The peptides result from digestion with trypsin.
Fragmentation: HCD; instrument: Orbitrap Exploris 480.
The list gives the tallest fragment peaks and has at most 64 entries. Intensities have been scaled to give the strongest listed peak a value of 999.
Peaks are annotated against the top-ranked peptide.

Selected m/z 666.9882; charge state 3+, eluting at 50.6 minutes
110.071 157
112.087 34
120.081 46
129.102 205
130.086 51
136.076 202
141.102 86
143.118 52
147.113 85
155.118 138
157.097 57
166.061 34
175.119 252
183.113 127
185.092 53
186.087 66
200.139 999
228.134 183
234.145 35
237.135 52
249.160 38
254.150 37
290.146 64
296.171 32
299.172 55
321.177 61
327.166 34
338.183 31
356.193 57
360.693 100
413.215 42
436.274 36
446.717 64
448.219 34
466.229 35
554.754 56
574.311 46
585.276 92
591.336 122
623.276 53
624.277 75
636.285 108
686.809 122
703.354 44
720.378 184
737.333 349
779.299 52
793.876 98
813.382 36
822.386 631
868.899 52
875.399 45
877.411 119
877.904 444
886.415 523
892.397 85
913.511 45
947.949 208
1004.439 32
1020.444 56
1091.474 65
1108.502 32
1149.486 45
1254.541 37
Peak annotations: 175.12 [y1], 591.34 [y4], 296.17 [y4++], 720.38 [y5], 360.69 [y5++], 446.72 [y7++], 1108.50 [y9], 554.75 [y9++], 636.29 [y10++], 686.81 [y11++], 737.33 [y12++], 793.88 [y13++], 822.39 [y14++], 886.42 [y15++], 228.13 [b2], 356.19 [b3], 413.22 [b4], 574.31 [y4-NH3], 703.35 [y5-NH3], 875.40 [y7-NH3], 1004.44 [y8-NH3], 1091.47 [y9-NH3], 1254.54 [y10-NH3], 813.38 [y14-H2O++], 877.41 [y15-H2O++], 877.90 [y15-NH3++], 338.18 [b3-H2O], 200.14 [a2], 186.09 [int(QG)], 299.17 [int(IQG)], 112.09 [immonium R-NH3], 136.08 [immonium Y]
Top hit: NIQGITTYSEGDEPYRR
Probability: 0.99
Mods: none
Theoretical neutral mass: 1997.9443 Da
Precursor error: -0.8 ppm
Share of listed intensity explained: 70%
Observed mass: 1997.943 Da
Peptide ends: one end was not made by the enzyme